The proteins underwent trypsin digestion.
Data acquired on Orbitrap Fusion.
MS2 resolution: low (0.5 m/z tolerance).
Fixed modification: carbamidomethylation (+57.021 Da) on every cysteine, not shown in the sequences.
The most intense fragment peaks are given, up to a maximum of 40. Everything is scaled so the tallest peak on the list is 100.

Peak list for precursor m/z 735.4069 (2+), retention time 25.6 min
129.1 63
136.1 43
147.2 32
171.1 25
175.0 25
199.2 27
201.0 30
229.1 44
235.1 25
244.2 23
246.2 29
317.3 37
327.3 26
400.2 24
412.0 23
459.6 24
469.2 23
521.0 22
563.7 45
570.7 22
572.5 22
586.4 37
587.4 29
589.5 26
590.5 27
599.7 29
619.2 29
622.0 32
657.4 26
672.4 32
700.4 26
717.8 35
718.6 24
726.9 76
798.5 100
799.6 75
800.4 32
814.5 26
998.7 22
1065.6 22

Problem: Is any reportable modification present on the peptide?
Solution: The answer is no.

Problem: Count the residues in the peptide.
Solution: The peptide has 13 residues.

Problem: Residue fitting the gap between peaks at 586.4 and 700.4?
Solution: Difference 114.0, in line with asparagine (N) (residue mass 114.0).

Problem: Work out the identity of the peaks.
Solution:
147.2  y1
246.2  y2
317.3  y3
657.4  y6
998.7  y9
229.1  b2
586.4  b5
700.4  b6
521.0  b9++
129.1  y1-H2O
327.3  b3-NH3
201.0  a2

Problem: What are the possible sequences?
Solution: NNDKNNIINLAVK
Assignment confidence: high, 99%
Lower-ranked matches: none

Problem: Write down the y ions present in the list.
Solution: y1, y2, y3, y6 and y9.

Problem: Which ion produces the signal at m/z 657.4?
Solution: The signal at m/z 657.4 is annotated y6: the last 6 residues (INLAVK), charge 1+.

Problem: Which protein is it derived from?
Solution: Carbamoyl phosphate synthase large chain (carB, P57244), residues 951 to 963.